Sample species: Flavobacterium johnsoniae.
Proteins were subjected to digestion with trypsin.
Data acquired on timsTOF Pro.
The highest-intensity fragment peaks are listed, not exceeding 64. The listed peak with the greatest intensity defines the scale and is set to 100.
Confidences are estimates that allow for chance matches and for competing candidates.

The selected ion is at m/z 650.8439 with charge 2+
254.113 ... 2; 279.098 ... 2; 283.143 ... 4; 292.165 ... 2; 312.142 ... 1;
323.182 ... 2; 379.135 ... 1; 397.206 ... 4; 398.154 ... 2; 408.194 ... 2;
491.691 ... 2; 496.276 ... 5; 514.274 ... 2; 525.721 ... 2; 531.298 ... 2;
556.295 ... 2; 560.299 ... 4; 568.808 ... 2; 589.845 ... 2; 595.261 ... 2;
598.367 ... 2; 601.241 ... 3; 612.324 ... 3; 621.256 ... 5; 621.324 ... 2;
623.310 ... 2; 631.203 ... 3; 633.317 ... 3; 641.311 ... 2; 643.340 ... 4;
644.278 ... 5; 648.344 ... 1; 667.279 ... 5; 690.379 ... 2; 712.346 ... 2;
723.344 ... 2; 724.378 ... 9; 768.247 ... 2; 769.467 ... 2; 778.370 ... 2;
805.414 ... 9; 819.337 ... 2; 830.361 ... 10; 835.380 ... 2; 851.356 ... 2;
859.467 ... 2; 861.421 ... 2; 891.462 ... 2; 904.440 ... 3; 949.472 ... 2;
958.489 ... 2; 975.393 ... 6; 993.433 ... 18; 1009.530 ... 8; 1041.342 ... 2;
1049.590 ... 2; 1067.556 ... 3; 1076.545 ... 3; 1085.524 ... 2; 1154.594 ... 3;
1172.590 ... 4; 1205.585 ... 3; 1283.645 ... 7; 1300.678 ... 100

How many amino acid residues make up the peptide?
Residues: 11.

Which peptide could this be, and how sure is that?
KYDAVIDVYSK
Confidence: very high, 99%

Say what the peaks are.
{"397.206": "y3", "496.276": "y4", "724.378": "y6", "1009.530": "y9", "1172.590": "y10", "292.165": "b2", "690.379": "b6", "805.414": "b7", "1067.556": "b9", "1154.594": "b10", "1300.678": "prec"}

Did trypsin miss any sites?
1, C-terminal to K1.

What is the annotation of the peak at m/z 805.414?
The peak at m/z 805.414 belongs to b7, i.e. the first 7 residues (KYDAVID), charge 1+.

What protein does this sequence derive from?
Heptosyltransferase-2 (SAMN05444388_105265, A0A1M5P7M6), residues 79 to 89.